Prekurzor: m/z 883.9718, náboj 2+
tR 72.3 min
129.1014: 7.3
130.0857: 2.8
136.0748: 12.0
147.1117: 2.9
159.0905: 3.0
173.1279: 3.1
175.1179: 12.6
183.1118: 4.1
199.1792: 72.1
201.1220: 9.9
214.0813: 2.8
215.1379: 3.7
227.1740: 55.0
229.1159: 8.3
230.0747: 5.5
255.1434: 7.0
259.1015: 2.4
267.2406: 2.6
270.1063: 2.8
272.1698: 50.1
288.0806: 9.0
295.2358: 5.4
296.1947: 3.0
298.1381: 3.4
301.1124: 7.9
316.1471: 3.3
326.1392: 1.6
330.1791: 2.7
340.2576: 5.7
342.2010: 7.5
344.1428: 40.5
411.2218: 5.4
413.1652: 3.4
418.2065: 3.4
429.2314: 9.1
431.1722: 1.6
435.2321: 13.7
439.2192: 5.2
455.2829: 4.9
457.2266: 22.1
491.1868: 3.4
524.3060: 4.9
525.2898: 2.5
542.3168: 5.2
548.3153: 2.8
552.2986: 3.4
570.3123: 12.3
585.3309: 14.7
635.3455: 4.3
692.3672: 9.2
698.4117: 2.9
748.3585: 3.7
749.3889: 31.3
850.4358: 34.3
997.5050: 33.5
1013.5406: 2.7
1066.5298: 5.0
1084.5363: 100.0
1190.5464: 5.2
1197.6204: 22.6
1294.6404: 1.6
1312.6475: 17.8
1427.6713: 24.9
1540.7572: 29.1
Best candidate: LILDDISFTGGSIYPR (very strong)
Calculated mass: 1765.9251 Da
Error: +2.3 ppm
Backbone bonds with an ion: 14 of 15
Taxon: Phaeodactylum tricornutum
Matched peaks:
y(1): 175.1179
y(2): 272.1698
y(3): 435.2321
y(4): 548.3153
y(5): 635.3455
y(6): 692.3672
y(7): 749.3889
y(8): 850.4358
y(9): 997.5050
y(10): 1084.5363
y(11): 1197.6204
y(12): 1312.6475
y(13): 1427.6713
y(14): 1540.7572
b(2): 227.1740
b(3): 340.2576
b(4): 455.2829
b(5): 570.3123
y(2)-NH3: 255.1434
y(3)-NH3: 418.2065
y(10)-H2O: 1066.5298
y(12)-H2O: 1294.6404
b(5)-H2O: 552.2986
a(2): 199.1792
a(5): 542.3168
internal IS-CO: 173.1279
internal IS-H2O: 183.1118
internal IS: 201.1220
internal LD: 229.1159
internal DIS-H2O: 298.1381
internal DIS: 316.1471
internal ILD: 342.2010
internal LDD: 344.1428
internal DDIS: 431.1722
internal ILDD: 457.2266
Imm-Y: 136.0748

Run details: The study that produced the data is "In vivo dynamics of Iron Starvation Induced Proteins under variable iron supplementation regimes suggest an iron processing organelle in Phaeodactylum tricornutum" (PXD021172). The sample was taken from Phaeodactylum tricornutum. Sample details: material: cells. Peptides were generated by digestion with trypsin. Acquisition was done on Q Exactive Plus.